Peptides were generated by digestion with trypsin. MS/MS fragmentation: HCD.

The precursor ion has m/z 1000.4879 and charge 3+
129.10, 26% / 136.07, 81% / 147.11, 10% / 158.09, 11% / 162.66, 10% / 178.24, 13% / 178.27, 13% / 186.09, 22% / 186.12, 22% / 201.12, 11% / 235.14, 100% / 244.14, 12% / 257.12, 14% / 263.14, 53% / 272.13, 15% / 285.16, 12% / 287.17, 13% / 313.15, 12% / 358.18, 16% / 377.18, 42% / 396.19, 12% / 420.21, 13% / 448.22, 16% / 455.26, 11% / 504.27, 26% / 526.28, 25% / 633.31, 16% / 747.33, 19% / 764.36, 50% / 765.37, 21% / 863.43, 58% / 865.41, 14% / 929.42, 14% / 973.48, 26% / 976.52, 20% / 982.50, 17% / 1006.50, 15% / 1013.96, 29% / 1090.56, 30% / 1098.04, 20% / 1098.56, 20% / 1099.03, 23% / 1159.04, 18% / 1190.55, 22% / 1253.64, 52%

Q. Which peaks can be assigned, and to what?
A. a2 (235.14) | immonium Y (136.07) | y7 (863.43) | b2 (263.14) | y10 (1253.64) | y6 (764.36) | b3 (377.18) | y9 (1090.56) | y17++ (1013.96) | y1-H2O (129.10) | y4 (504.27) | int. NA (186.09) | int. GK (186.12) | y8 (976.52) | y19++ (1098.04) | y6-NH3 (747.33) | int. PM[+15.9949]I (358.18) | y5 (633.31) | b4 (448.22) | int. NAA (257.12) | b17-NH3++ (865.41) | int. IS (201.12) | int. NA-CO (158.09) | y1 (147.11)

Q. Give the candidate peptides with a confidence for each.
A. YVNAATGKPAPM[+15.9949]ISDDVYNIVMENKDK (near certain, 99%)

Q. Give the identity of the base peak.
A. m/z 235.14 is due to a2, that is, the first 2 residues (YV), charge 1+, minus CO.

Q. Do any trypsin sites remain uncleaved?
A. The count is 1, after K25.

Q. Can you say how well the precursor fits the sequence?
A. Using the theoretical m/z of 1000.4878, one obtains an error of +0.1 ppm.